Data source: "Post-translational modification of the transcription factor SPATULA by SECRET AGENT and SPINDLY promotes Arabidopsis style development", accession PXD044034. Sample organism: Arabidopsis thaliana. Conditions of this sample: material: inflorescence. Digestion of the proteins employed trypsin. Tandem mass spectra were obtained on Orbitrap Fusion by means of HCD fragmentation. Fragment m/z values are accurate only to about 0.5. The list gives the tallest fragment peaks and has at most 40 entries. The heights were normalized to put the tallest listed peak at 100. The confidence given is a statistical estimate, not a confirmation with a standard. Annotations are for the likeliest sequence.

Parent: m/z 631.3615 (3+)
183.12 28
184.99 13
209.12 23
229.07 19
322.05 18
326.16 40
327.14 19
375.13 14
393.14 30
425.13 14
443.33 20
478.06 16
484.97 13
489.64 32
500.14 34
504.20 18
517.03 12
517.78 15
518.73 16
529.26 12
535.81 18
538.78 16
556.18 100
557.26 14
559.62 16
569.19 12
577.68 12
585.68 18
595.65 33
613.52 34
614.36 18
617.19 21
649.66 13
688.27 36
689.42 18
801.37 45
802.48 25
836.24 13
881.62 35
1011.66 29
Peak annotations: 375.13 -> y3 +ISR | 504.20 -> y4 +E | 617.19 -> y5 +L | 688.27 -> y6 +A | 801.37 -> y7 +L | 1011.66 -> y9 +PI | 209.12 -> b2 +HA | 322.05 -> b3 +I | 393.14 -> b4 +A | 556.18 -> b5 +Y | 489.64 -> b9^2+ | 557.26 -> b5 isotope | 689.42 -> y6 isotope | 802.48 -> y7 isotope
Peptide matches: {"HAIAYPIDPILALEISR": 0.99}
Modifications: none
Molecular formula: C88H142N22O24
Precursor error: +3.1 ppm
Bonds covered: 11 of 16
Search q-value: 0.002
Termini: one end was not made by the enzyme